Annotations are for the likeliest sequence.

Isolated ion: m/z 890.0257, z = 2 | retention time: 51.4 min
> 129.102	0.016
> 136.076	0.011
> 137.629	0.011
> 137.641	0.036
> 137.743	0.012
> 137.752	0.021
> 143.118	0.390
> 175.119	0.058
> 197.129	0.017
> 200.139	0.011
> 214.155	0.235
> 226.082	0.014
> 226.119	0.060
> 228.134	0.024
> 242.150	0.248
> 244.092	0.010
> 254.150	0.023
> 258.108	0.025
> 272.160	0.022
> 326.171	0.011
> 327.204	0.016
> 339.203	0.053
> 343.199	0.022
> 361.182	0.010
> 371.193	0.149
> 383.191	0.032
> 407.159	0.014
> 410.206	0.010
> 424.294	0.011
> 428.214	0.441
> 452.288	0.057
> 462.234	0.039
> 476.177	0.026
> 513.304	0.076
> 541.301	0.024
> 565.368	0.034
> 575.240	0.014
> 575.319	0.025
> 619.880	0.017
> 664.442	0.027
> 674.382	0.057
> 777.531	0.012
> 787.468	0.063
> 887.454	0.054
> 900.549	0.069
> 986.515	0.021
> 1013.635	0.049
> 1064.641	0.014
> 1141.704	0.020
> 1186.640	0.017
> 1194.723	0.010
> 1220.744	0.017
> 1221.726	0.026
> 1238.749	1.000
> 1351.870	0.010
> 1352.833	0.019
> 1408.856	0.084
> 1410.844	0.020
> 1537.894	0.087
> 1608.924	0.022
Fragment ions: 175.12 = y1 +R; 361.18 = y3 +AD; 462.23 = y4 +T; 575.32 = y5 +L; 674.38 = y6 +V; 787.47 = y7 +I; 900.55 = y8 +L; 1013.64 = y9 +L; 1141.70 = y10 +Q; 1238.75 = y11 +P; 619.88 = y11++; 1408.86 = y13 +GI; 1537.89 = y14 +E; 1608.92 = y15 +A; 242.15 = b2 +[+57.0215]-IA; 371.19 = b3 +E; 428.21 = b4 +G; 541.30 = b5 +I; 1220.74 = y11-H2O; 1221.73 = y11-NH3; 410.21 = b4-H2O; 143.12 = a1; 214.16 = a2; 343.20 = a3; 513.30 = a5; 226.12 = internal-PQ; 258.11 = internal-AEG; 339.20 = internal-IPQ; 452.29 = internal-IPQL; 565.37 = internal-PQLLI; 664.44 = internal-PQLLIV
Call: [+57.0215]-IAEGIPQLLIVLTADR
Confidence: high
Calculated monoisotopic mass: 1778.0302 Da
Cleavages seen: 14 of 15
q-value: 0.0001
Measured neutral mass: 1778.037 Da
Residues whose order the peaks leave open: A14-D15

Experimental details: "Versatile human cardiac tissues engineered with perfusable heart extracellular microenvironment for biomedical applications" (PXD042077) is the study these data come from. Taxon: Sus scrofa domesticus. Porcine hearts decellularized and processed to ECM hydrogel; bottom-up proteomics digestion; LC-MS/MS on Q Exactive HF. Sample conditions: material: decellularized heart extracellular matrix hydrogel. Enzyme used for proteolysis: trypsin. The fragmentation method was HCD, and the measurements were made on Q Exactive HF.